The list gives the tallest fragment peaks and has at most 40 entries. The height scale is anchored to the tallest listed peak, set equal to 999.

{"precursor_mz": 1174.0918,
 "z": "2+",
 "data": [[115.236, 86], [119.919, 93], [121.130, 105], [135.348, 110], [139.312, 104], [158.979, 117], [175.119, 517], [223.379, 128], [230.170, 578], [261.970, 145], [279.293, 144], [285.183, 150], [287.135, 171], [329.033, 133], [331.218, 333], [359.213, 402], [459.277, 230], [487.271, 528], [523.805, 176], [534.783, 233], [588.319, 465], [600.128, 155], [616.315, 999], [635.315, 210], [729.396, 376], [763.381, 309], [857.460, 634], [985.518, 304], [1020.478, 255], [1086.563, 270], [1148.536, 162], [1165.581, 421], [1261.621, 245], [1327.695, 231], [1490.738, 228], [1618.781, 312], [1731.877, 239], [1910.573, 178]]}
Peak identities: 175.119 [y(1)], 635.315 [y(5)], 763.381 [y(6)], 1020.478 [y(8)], 1148.536 [y(9)], 1261.621 [y(10)], 1490.738 [y(12)], 1618.781 [y(13)], 1731.877 [y(14)], 359.213 [b(1)], 487.271 [b(2)], 616.315 [b(3)], 729.396 [b(4)], 857.460 [b(5)], 985.518 [b(6)], 1086.563 [b(7)], 1327.695 [b(9)], 287.135 [y(2)-17], 331.218 [a(1)], 459.277 [a(2)], 588.319 [a(3)], 1165.581 [precursor-17(2+)], 230.170 [tag ion]
Proposed peptide: (tmt)-EQELQQTLQQEQSMLER
Conf.: almost certain, 99%
Alternatives: n/a
Mass error: +0.1 ppm | Intensity explained: 80% | Bond coverage: 12 of 16 | Source protein: Plectin (PLEC, A0A8I3N0L9) | Order not shown by the fragments: Q10-E11, S13-E16

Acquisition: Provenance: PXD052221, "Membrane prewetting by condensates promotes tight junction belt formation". This one is from Canis lupus familiaris. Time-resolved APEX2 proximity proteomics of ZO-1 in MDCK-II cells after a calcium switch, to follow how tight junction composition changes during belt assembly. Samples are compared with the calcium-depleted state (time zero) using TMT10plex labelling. Sample conditions: strain: MDCK-II. enzyme=trypsin. For these measurements the instrument was Orbitrap Fusion Lumos.